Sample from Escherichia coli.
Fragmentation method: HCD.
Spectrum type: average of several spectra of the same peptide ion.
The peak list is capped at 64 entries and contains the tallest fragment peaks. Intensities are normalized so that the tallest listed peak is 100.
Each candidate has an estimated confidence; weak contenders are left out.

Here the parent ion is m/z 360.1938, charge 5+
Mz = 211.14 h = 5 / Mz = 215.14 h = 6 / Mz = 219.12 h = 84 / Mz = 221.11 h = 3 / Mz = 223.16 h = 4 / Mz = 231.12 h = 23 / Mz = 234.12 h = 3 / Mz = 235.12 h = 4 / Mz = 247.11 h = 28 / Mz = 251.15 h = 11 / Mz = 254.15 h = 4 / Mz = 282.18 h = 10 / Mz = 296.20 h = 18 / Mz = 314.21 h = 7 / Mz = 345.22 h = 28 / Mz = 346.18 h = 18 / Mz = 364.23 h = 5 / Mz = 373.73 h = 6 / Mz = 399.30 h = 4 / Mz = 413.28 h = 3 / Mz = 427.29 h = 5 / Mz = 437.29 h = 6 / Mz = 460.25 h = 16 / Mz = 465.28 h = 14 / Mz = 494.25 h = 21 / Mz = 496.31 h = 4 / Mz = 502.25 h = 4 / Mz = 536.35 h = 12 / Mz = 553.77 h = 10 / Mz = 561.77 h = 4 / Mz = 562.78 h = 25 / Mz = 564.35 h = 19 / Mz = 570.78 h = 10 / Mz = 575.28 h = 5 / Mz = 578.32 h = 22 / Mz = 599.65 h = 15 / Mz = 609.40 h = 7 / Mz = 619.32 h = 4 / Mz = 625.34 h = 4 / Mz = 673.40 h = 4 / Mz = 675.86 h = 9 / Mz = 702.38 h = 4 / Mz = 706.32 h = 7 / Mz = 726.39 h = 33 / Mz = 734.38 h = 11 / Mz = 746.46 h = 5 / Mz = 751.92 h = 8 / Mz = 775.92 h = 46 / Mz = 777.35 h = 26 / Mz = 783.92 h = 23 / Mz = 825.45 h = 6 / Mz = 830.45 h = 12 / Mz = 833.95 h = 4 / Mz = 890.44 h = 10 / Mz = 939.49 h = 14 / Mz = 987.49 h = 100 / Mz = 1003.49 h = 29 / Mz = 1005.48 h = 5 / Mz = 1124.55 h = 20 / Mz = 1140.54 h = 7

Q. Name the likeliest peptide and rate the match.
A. M[+15.9949]VVTLIHPIAMDDGLR
Confidence: 0.99

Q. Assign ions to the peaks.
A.
- 987.49: y9
- 219.12: a2
- 775.92: y14^2
- 726.39: y13^2
- 345.22: y3
- 247.11: b2
- 777.35: y7
- 562.78: y10^2
- 494.25: y9^2
- 1124.55: y10
- 346.18: b3
- 296.20: internal VTL-18
- 460.25: y4
- 599.65: precursor^3
- 465.28: internal TLIH
- 251.15: internal IH
- 890.44: y8
- 282.18: b3-64
- 553.77: y10-18^2
- 675.86: y12^2
- 609.40: b6-64
- 314.21: internal VTL
- 706.32: y6
- 825.45: y15^2
- 215.14: internal TL
- 364.23: internal LIH
- 211.14: internal PI
- 575.28: y5
- 427.29: internal VTLI
- 746.46: b7-64
- 235.12: internal HP
- 619.32: y11^2
- 673.40: b6
- 496.31: b5-64
- 223.16: internal IH-28
- 413.28: internal VVTL

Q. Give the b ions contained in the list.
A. b2, b3 and b6.

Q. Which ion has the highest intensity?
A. What appears at m/z 987.49 is y9, namely the last 9 residues (PIAMDDGLR), charge 1+.

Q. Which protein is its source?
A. Elongation factor Tu 2 (tufB, P0CE48), residues 359 to 374; the same sequence is also encoded elsewhere (other genes: 1).